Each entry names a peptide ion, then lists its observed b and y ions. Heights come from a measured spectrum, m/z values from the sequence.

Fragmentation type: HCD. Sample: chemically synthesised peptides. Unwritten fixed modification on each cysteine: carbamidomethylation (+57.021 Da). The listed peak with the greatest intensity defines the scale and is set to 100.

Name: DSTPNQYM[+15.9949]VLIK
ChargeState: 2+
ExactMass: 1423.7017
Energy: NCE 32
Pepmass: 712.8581
mz: [147.11,203.07,260.20,373.28,472.35,512.78,561.30,611.83,619.38,782.45,910.51,1024.55,1121.60]
intensity: [32,8,26,16,13,4,100,11,17,32,25,31,45]
annotation: ["y1","b2","y2","y3","y4","y8^2","y9^2","y10^2","y5","y6","y7","y8","y9"]

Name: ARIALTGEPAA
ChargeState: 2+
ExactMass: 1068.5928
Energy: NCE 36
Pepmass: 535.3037
mz: [161.09,228.15,258.14,412.27,525.35,626.40,683.42,812.46]
intensity: [5,3,49,3,9,8,18,100]
annotation: ["y2","b2","y3","b4","b5","b6","b7","b8"]

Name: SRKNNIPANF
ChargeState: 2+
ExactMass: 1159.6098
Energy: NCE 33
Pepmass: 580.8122
mz: [166.09,244.14,280.13,300.66,351.17,357.21,372.24,405.73,441.25,448.22,486.28,498.27,561.30,600.32,713.41,810.46,881.50,995.54]
intensity: [13,2,32,2,6,9,2,8,12,53,3,12,2,36,100,4,29,10]
annotation: ["y1","b2","y2","b5^2","y3","b6^2","b3","b7^2","b8^2","y4","b4","b9^2","y5","b5","b6","b7","b8","b9"]